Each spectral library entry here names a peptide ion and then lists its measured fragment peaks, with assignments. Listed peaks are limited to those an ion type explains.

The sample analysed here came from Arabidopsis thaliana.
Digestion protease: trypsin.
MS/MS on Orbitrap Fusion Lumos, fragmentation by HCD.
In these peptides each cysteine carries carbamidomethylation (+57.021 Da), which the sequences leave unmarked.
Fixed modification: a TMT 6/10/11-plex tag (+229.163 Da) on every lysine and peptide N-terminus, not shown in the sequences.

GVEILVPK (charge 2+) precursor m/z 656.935
[473.329, 100] <y2+>, [840.539, 60] <b6+>, [741.471, 55] <b5+>, [515.303, 30] <b3+>, [628.387, 29] <b4+>, [230.170, 22] <intact tag>,
[572.397, 17] <y3+>, [685.482, 13] <y4+>, [376.276, 12] <y1+>, [386.260, 12] <b2+>, [287.192, 11] <b1+>, [358.266, 8] <a2+>,
[798.566, 7] <y5+>, [927.607, 6] <y6+>, [600.392, 5] <a4+>, [713.475, 5] <a5+>, [812.545, 5] <a6+>, [647.930, 4] <p-H2O++>,
[487.309, 4] <a3+>
Estimated confidence: 0.99

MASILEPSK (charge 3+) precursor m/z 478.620
[560.361, 100] <y3+>, [632.365, 92] <b4+>, [519.280, 74] <b3+>, [463.308, 70] <y2+>, [376.276, 54] <y1+>, [745.448, 42] <b5+>,
[280.684, 38] <y3++>, [230.170, 35] <intact tag>, [604.370, 20] <a4+>, [614.354, 20] <b4-H2O+>, [501.270, 15] <b3-H2O+>, [874.492, 14] <b6+>,
[432.248, 12] <b2+>, [689.403, 9] <y4+>, [671.393, 8] <y4-H2O+>, [361.211, 8] <b1+>, [243.134, 5] <int LE>, [491.285, 5] <a3+>,
[445.297, 5] <y2-H2O+>, [542.352, 5] <y3-H2O+>
Estimated confidence: 0.99